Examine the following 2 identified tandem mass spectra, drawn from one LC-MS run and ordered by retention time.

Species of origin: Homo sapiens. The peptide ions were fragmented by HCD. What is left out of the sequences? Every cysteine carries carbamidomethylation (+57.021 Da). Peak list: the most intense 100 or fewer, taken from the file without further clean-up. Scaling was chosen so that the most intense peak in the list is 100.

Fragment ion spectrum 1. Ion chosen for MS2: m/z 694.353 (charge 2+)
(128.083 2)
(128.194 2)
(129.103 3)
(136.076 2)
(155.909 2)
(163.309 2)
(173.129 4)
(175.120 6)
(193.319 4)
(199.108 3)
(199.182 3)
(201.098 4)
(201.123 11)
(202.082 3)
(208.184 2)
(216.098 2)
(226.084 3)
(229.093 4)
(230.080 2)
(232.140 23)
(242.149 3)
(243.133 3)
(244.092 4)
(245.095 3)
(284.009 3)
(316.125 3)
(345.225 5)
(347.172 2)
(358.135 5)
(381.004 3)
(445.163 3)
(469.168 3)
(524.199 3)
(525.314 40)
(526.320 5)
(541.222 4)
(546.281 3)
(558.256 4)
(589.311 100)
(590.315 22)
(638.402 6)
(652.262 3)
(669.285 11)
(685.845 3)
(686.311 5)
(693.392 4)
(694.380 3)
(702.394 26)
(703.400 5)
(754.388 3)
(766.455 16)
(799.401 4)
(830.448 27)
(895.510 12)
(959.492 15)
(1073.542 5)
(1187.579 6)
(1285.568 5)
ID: ISNNEQLPM[+15.9949]LGR
Match confidence: 99%
Modified residues: oxidation on M9
Cleavages seen: 9 of 11
Source protein: HLA class II histocompatibility antigen gamma chain (CD74, P04233)
Protein positions: 24-35
Residues the ladder does not order: I1-S2, P8-M9
Interpreted peaks: 173.129 [a2], 175.120 [y1], 201.098 [internal NN-28], 201.123 [b2], 202.082 [internal SN], 216.098 [internal NE-28], 226.084 [internal NE-18], 229.093 [internal NN], 232.140 [y2], 242.149 [internal QL], 244.092 [internal NE], 245.095 [internal PM[+15.9949]], 316.125 [internal SNN], 345.225 [y3], 358.135 [internal NNE], 525.314 [y5-64], 526.320 [y5-64 13C], 541.222 [b5-17], 558.256 [b5], 589.311 [y5], 590.315 [y5 13C], 638.402 [y6-64], 669.285 [b6-17], 685.845 [prec-17^2+], 686.311 [b6], 702.394 [y6], 703.400 [y6 13C], 766.455 [y7-64], 799.401 [b7], 830.448 [y7], 959.492 [y8], 1073.542 [y9], 1187.579 [y10]

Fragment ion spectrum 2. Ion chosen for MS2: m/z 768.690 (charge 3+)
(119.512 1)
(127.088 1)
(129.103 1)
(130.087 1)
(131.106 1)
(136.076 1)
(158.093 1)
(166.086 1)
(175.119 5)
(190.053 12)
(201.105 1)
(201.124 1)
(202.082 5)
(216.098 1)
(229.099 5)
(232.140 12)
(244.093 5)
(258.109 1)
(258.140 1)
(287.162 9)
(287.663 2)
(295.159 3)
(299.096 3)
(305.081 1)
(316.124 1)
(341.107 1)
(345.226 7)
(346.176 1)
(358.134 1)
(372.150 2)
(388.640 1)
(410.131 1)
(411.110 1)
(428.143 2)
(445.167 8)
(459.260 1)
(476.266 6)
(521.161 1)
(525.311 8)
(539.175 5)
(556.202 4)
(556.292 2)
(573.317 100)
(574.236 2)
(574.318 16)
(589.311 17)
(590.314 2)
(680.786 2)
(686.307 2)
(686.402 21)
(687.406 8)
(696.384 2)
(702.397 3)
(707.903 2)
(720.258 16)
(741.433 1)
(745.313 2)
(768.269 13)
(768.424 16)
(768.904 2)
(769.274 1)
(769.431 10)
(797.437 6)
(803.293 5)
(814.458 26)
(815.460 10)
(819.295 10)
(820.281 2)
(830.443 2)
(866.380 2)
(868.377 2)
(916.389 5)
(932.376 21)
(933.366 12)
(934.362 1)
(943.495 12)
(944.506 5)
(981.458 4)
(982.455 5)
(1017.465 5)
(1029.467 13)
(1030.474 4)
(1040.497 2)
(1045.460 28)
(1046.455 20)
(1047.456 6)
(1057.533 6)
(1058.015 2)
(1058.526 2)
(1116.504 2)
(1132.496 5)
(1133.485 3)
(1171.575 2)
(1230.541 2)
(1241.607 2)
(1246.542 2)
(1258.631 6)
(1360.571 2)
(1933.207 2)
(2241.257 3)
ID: [+43.0058]-M[+15.9949]DDQRDLISNNEQLPMLGR
Match confidence: 99%
Modified residues: carbamylation on the N-terminus and oxidation on M1
Cleavages seen: 13 of 18
Source protein: HLA class II histocompatibility antigen gamma chain (CD74, P04233)
Protein positions: 17-35
Residues the ladder does not order: M1-D6
Interpreted peaks: 158.093 [y1-17], 175.119 [y1], 201.105 [internal PM-28], 201.124 [internal IS], 202.082 [internal SN], 216.098 [internal DQ-28], 229.099 [internal PM], 232.140 [y2], 244.093 [internal DQ], 258.109 [internal EQ], 287.162 [y5^2+], 287.663 [y5^2+ 13C], 316.124 [internal SNN], 345.226 [y3], 358.134 [internal NNE], 372.150 [internal NEQ], 445.167 [internal SNNE], 476.266 [y4], 556.292 [y5-17], 573.317 [y5], 574.318 [y5 13C], 686.402 [y6], 687.406 [y6 13C], 797.437 [y7-17], 814.458 [y7], 815.460 [y7 13C], 820.281 [b6], 866.380 [b14^2+], 933.366 [b7], 934.362 [b7 13C], 943.495 [y8], 944.506 [y8 13C], 982.455 [b8-64], 1040.497 [y9-17], 1057.533 [y9], 1133.485 [b9], 1171.575 [y10], 1241.607 [y11-17], 1258.631 [y11]